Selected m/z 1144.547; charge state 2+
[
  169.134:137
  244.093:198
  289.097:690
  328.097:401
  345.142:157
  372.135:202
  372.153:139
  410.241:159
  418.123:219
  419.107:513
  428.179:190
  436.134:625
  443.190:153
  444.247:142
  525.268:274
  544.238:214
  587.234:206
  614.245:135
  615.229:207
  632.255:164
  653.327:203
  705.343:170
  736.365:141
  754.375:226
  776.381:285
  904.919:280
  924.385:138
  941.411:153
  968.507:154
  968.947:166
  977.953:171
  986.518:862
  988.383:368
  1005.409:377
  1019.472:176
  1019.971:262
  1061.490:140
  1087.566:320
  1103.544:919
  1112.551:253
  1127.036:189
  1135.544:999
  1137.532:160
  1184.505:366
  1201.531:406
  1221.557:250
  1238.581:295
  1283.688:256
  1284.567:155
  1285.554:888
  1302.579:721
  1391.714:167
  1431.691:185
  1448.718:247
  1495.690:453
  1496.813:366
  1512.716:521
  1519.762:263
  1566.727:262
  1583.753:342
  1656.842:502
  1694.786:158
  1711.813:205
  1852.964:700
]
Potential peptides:
1) QC(cam)M(ox)PVC(cam)GRPVTPIAQN(deam)QTTL | probable, 95%
Modifications: carbamidomethylation on C2, oxidation on M3, carbamidomethylation on C6 and deamidation on N16; Formula: C94H158N28O32S3; Monoisotopic mass: 2287.0759 Da; Bonds covered: 11 of 19; Source protein: Complement C1r subcomponent-like protein (C1RL, Q9NZP8); Residues: 227-246; Protein's organism: Homo sapiens; Precursor neutral mass: 2287.079 Da; Residues whose order the peaks leave open: Q1-C2, P4-V5, G7-R8, P9-V10, P12-I13, N16-Q17, T18-L20
Fragment annotation:
[
  169.134:137 = unassigned
  244.093:198 = internal-QN(deam)
  289.097:690 = b2
  328.097:401 = unassigned
  345.142:157 = internal-N(deam)QT
  372.135:202 = b3-CH4SO
  372.153:139 = internal-QN(deam)Q
  410.241:159 = internal-PIAQ
  418.123:219 = b3-H2O
  419.107:513 = b3-NH3
  428.179:190 = unassigned
  436.134:625 = b3
  443.190:153 = internal-AQN(deam)Q
  444.247:142 = y4-H2O
  525.268:274 = internal-PIAQN(deam)
  544.238:214 = unassigned
  587.234:206 = unassigned
  614.245:135 = b5-H2O
  615.229:207 = b5-NH3
  632.255:164 = b5
  653.327:203 = internal-PIAQN(deam)Q
  705.343:170 = y6
  736.365:141 = unassigned
  754.375:226 = unassigned
  776.381:285 = y7
  904.919:280 = b16-H2O^2
  924.385:138 = unassigned
  941.411:153 = b8-CH4SO
  968.507:154 = y9-H2O
  968.947:166 = b17-H2O^2
  977.953:171 = b17^2
  986.518:862 = y9
  988.383:368 = b8-NH3
  1005.409:377 = b8
  1019.472:176 = b18-H2O^2
  1019.971:262 = b18-NH3^2
  1061.490:140 = unassigned
  1087.566:320 = y10
  1103.544:919 = unassigned
  1112.551:253 = p-CH4SO^2
  1127.036:189 = unassigned
  1135.544:999 = p-H2O^2
  1137.532:160 = b10-CH4SO
  1184.505:366 = b10-NH3
  1201.531:406 = b10
  1221.557:250 = unassigned
  1238.581:295 = b11-CH4SO
  1283.688:256 = y12
  1284.567:155 = b11-H2O
  1285.554:888 = b11-NH3
  1302.579:721 = b11
  1391.714:167 = unassigned
  1431.691:185 = unassigned
  1448.718:247 = b13-CH4SO
  1495.690:453 = b13-NH3
  1496.813:366 = y14
  1512.716:521 = b13
  1519.762:263 = b14-CH4SO
  1566.727:262 = b14-NH3
  1583.753:342 = b14
  1656.842:502 = y15
  1694.786:158 = b15-NH3
  1711.813:205 = b15
  1852.964:700 = y17
]

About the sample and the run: The analysed material came from Homo sapiens. Proteolysis was carried out with chymotrypsin. Precursor fragmentation: HCD.